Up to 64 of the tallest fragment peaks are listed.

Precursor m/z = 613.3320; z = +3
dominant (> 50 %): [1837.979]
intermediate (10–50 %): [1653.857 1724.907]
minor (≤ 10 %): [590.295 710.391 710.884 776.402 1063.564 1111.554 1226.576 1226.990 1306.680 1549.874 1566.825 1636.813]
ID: LASFLKDFDREVEIR
Probability: 0.90
Mods: none
Formula: C83H132N22O25
Calculated mass: 1836.9734 Da
Share of listed intensity explained: 87%
Cleavages seen: 6 of 14
Taxon: Homo sapiens
Order not fixed by the main ion series: K6-D7, F8-R15
Fragment assignments: y11++ = 710.39, y8 = 1063.56, y10 = 1306.68, y12 = 1566.83, y13-NH3 = 1636.81, y13 = 1653.86, y14 = 1724.91, prec = 1837.98

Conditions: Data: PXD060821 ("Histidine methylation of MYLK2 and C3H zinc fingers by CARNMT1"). The study's record names Caenorhabditis elegans and Homo sapiens. Sample conditions: strain: Flp-In T-REx 293 (HEK293-derived). The peptides result from digestion with trypsin. The peptides were measured on timsTOF Pro.